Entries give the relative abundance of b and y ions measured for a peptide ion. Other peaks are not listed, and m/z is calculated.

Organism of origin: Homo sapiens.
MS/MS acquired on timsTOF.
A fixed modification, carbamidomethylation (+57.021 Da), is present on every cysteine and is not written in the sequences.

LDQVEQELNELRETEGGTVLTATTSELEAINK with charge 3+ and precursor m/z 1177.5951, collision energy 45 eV
357.177=925 b3
445.277=970 y4
456.245=448 b4
903.478=358 y8
917.476=373 y18(2+)
1105.573=552 y10
1590.859=1000 y15

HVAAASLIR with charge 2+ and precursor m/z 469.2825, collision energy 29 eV
237.135=149 b2
379.209=143 b4
401.287=140 y3
450.246=100 b5
488.319=232 y4
537.278=221 b6
559.356=467 y5
630.393=321 y6
650.362=229 b7
701.430=1000 y7
800.499=241 y8

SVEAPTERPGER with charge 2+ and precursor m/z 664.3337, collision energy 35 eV
316.150=1000 b3
458.236=752 y4
614.337=598 y5
743.379=732 y6
844.427=443 y7
870.432=474 b8
941.480=320 y8
1153.548=732 b11

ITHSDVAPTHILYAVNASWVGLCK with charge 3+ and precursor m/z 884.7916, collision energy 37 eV
352.198=374 b3
420.228=271 y3
477.249=301 y4
530.265=855 b10(2+)
554.257=265 b5
576.317=349 y5
586.807=1000 b11(2+)
643.349=307 b12(2+)
653.325=313 b6
724.362=518 b7
724.880=313 b13(2+)
760.399=193 b14(2+)
762.397=603 y6
849.429=675 y7
866.954=313 b16(2+)
902.473=133 b17(2+)
920.466=446 y8
922.463=247 b9
945.989=795 b18(2+)
965.006=392 y17(2+)
1034.509=60 y9
1039.029=446 b19(2+)
1107.572=470 y20(2+)
1117.074=157 b21(2+)
1133.577=247 y10
1151.089=355 y21(2+)
1173.616=500 b22(2+)
1204.614=343 y11
1219.618=349 y22(2+)
1480.762=392 y13

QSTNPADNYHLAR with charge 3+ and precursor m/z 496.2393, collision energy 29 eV
359.240=650 y3
431.188=1000 b4
444.720=783 y7(2+)
528.765=518 y9(2+)
636.310=578 y11(2+)
714.305=904 b7
773.405=590 y6
959.469=699 y8

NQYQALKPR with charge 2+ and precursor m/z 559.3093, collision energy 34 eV
243.109=643 b2
272.172=1000 y2
400.267=643 y3
406.172=428 b3
513.351=536 y4
584.388=402 y5
605.268=420 b5
712.446=268 y6
718.352=438 b6
875.510=196 y7

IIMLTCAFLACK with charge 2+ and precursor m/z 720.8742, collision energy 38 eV
307.143=388 y2
358.216=374 b3
378.181=345 y3
471.300=525 b4
491.265=353 y4
572.348=324 b5
638.333=655 y5
709.370=425 y6
803.415=1000 b7
869.401=554 y7
970.448=813 y8
1083.533=317 y9
1214.573=547 y10